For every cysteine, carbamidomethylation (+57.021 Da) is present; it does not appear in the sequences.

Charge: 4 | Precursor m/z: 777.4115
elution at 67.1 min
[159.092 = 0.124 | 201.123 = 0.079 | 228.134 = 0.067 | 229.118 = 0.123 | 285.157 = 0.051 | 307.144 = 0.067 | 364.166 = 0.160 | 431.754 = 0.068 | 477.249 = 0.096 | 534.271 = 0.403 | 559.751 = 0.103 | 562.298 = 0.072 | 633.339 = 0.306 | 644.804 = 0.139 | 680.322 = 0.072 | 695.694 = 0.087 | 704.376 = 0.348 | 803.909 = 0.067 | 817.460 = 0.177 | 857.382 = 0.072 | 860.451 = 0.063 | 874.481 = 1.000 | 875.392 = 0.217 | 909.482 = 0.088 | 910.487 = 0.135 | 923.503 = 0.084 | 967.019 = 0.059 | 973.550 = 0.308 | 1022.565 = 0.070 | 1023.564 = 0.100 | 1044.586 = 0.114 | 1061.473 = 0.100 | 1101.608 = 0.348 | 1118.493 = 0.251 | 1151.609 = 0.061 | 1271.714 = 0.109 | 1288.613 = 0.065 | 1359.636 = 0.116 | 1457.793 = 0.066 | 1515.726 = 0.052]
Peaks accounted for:
| m/z | ion |
|---|---|
| 562.298 | y5 |
| 909.482 | y8 +FTV |
| 1022.565 | y9 +I |
| 1151.609 | y10 +E |
| 431.754 | b7 2+ |
| 803.909 | b13 2+ |
| 860.451 | b14 2+ +L |
| 695.694 | b17 3+ +VHE |
Likeliest peptide: KLRQAHQIQCVEDLVHEIFTVGPNFK
Est. probability: 90%
Close rivals: none in contention
Formula: C139H220N40O39S; Matched intensity: 9%; Protein match: Large ribosomal subunit protein uL30 (RpL7, P32100); Species: Drosophila melanogaster; Neutral mass: 3105.617 Da; Order taken from the database: K1-Q7, I8-D13, V15-H16, F19-V21, G22-K26
Another precursor seems to contribute: VEAGSTCAVWGLGAVGLAVGLGCK (3+), giving b2 229.118, y2 307.144, y3 364.166, y4 477.249, y5 534.271, y6 633.339, y7 704.376, y8 817.460, y9 874.481, b9 875.392, y10 973.550, y11 1044.586, b10 1061.473, y12 1101.608, b11 1118.493, y14 1271.714, b14 1359.636, y15 1457.793, b16 1515.726

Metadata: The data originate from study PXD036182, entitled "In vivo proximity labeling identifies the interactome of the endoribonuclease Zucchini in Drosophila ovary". Sample species: Drosophila melanogaster. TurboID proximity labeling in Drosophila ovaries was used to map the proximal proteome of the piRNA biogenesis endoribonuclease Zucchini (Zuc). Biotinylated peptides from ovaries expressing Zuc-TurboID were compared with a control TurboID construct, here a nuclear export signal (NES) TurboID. Sample details: material: ovary; genotype: transgenic Zucchini-TurboID; treatment: bait: Zucchini-TurboID; extract: streptavidin-enriched biotinylated peptides. Enzyme: trypsin. Mass spectrometer Orbitrap Eclipse, fragmentation HCD.